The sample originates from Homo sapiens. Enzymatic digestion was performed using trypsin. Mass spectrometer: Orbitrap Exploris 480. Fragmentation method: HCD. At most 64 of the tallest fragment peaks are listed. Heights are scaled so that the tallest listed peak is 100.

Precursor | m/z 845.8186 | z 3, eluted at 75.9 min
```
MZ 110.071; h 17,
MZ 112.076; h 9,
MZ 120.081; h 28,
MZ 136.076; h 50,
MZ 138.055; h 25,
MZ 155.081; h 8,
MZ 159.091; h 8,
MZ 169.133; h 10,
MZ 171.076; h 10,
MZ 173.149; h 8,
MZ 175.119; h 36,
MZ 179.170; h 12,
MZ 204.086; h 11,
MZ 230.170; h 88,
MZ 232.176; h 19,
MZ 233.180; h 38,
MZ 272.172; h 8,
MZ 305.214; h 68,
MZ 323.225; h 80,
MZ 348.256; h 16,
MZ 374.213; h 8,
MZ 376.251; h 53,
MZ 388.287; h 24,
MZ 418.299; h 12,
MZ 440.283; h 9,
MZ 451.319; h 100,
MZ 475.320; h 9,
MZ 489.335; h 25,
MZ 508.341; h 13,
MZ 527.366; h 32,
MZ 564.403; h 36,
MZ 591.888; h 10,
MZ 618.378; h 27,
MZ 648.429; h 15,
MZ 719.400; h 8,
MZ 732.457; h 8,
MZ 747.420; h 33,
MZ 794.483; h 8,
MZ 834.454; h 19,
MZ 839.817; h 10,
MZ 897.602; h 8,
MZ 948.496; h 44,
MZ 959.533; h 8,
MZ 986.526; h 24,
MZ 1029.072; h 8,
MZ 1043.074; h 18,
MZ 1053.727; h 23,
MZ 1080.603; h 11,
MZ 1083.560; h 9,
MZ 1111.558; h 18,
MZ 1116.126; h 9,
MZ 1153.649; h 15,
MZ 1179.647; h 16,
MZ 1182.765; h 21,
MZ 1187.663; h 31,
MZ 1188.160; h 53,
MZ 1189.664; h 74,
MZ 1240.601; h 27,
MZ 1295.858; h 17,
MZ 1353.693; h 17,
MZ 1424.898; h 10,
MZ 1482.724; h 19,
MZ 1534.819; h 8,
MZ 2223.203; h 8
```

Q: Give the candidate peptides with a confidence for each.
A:
1. (+304.21)-ALEESNYELEGK(+304.21)IK(+304.21) [confident]

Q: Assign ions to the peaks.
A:
451.319,y1+
564.403,y2+
1053.727,y4+
527.366,y4++
1182.765,y5+
591.888,y5++
1295.858,y6+
648.429,y6++
1424.898,y7+
794.483,y8++
959.533,y11++
1080.603,y13++
376.251,b1+
489.335,b2+
618.378,b3+
747.420,b4+
834.454,b5+
948.496,b6+
1111.558,b7+
1240.601,b8+
1353.693,b9+
1482.724,b10+
986.526,b12++
1043.074,b13++
348.256,a1+
1083.560,a7+
839.817,precursor-H2O+++
732.457,int(LEGK(+304.21))
136.076,Imm-Y
305.214,intact tag

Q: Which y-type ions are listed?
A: y1, y2, y4, y5, y6, y7, y8, y11 and y13.

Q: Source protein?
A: Keratin, type I cytoskeletal 10 (KRT10, P13645), residues 166 to 179.